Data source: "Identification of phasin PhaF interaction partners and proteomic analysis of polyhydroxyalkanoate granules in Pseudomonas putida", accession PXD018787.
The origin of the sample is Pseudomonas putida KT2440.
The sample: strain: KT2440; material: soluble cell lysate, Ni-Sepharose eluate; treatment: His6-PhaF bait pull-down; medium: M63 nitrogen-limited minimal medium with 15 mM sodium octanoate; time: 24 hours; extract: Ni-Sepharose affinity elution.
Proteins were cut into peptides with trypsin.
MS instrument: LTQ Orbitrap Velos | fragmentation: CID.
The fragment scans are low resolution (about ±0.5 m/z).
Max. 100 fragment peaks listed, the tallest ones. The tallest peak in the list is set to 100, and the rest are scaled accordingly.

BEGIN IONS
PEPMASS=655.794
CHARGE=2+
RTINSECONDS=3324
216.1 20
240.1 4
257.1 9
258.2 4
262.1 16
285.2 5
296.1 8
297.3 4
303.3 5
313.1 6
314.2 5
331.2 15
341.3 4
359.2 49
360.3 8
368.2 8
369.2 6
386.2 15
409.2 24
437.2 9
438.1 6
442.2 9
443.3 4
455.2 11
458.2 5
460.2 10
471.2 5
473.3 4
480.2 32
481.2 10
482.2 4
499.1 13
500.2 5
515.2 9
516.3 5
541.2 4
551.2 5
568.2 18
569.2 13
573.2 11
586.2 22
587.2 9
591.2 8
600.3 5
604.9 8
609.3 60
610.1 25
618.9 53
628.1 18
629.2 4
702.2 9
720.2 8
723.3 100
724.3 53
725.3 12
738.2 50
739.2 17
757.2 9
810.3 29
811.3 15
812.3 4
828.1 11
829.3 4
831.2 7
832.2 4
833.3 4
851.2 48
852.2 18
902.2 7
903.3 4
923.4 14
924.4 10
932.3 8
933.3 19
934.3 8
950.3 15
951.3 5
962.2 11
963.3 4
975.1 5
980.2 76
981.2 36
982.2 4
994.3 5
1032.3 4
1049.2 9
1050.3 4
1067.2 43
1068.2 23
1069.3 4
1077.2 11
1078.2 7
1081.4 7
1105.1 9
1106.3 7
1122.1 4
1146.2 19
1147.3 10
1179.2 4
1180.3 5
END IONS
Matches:
#1 [+57.0215]-WSELEEAFDK (80%)
Precursor neutral mass: 1309.573 Da
Peaks accounted for: 262.1 [y2 +DK] | 409.2 [y3 +F] | 480.2 [y4 +A] | 609.3 [y5 +E] | 738.2 [y6 +E] | 851.2 [y7 +L] | 980.2 [y8 +E] | 1067.2 [y9 +S] | 331.2 [b2 +[+57.0215]-WS] | 460.2 [b3 +E] | 573.2 [b4 +L] | 702.2 [b5 +E] | 831.2 [b6 +E] | 902.2 [b7 +A] | 591.2 [y5-H2O] | 720.2 [y6-H2O] | 313.1 [b2-H2O] | 442.2 [b3-H2O] | 216.1 [a1] | 481.2 [y4 isotope] | 610.1 [y5 isotope] | 739.2 [y6 isotope] | 832.2 [b6 isotope] | 852.2 [y7 isotope] | 903.3 [b7 isotope] | 981.2 [y8 isotope] | 1068.2 [y9 isotope]